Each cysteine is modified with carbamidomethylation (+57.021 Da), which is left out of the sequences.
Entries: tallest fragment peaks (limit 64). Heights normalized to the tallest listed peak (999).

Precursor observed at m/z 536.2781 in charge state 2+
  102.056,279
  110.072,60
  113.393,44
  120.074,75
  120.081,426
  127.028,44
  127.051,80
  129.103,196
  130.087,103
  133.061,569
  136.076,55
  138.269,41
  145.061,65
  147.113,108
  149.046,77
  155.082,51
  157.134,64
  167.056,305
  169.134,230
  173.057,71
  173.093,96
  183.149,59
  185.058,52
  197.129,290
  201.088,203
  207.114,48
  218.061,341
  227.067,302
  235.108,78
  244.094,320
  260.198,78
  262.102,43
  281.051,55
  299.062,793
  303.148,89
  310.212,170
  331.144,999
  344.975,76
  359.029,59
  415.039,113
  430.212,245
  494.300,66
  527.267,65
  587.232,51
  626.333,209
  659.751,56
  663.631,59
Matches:
1. CGLVPVLAEN (99%)
Formula: C46H78N12O15S | Calculated monoisotopic mass: 1070.5430 Da | Precursor error: -1.3 ppm | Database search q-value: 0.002 | Observed mass: 1070.542 Da | Stretches of unproven order: C1-G2, L7-A8
Assigned peaks: 133.061 y1 | 262.102 y2 | 218.061 b2 | 331.144 b3 | 430.212 b4 | 527.267 b5 | 626.333 b6 | 244.094 y2-H2O | 303.148 a3 | 310.212 internal-LVP | 102.056 imm(E)

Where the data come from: Proteolysis: trypsin. The spectra come from Q Exactive, and fragmentation was by HCD.